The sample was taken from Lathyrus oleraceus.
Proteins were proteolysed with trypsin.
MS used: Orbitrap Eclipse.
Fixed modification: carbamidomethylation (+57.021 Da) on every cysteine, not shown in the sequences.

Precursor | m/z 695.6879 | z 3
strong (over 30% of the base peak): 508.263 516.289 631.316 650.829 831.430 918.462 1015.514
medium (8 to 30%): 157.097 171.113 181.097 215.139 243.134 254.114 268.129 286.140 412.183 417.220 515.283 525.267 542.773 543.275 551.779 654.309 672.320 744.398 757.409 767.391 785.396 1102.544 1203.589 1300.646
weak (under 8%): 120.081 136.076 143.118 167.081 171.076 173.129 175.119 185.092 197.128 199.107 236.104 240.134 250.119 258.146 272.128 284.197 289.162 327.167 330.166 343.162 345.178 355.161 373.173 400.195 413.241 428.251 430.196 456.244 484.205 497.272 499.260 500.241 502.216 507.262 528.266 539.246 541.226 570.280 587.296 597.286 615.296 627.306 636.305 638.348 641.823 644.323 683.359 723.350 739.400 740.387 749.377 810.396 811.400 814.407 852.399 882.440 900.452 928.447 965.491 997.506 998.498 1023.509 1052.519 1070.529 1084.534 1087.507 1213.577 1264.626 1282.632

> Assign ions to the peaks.
internal GI-CO (143.118); internal SP-CO (157.097); internal SP-H2O (167.081); internal GI (171.113); y1 (175.119); internal PT-H2O (181.097); internal SP (185.092); internal PT (199.107); a2 (215.139); b2 (243.134); internal IGL (284.197); internal N[Deamidated]GI (286.140); y2 (289.162); b3 (330.166); internal DVQ (343.162); internal SN[Deamidated]GI (373.173); y3-NH3 (400.195); y3 (417.220); internal LDVQ (456.244); b5-H2O (484.205); y4-NH3 (499.260); b5 (502.216); y9^2+ (508.263); y4 (516.289); y10-H2O^2+ (542.773); y10-H2O^2+ iso1 (543.275); y10^2+ (551.779); b6-H2O (597.286); b6 (615.296); y5 (631.316); y12-H2O^2+ (641.823); a7 (644.323); y12^2+ (650.829); b7-H2O (654.309); b7 (672.320); y6 (744.398); a8 (757.409); b8-H2O (767.391); b8 (785.396); y7-NH3 (814.407); y7 (831.430); y8-H2O (900.452); y8 (918.462); b10-H2O (965.491); y9-H2O (997.506); y9-NH3 (998.498); y9 (1015.514); b11-H2O (1052.519); b11 (1070.529); y10-H2O (1084.534); y10 (1102.544); y11 (1203.589); y12-H2O (1282.632); y12 (1300.646)

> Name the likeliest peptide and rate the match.
LESN[Deamidated]GIGLPTSPSSLDVQNR
P(correct): 0.98

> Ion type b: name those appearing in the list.
b2, b3, b5, b6, b7, b8 and b11.

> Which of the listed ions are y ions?
y1, y2, y3, y4, y5, y6, y7, y8, y9, y10, y11 and y12.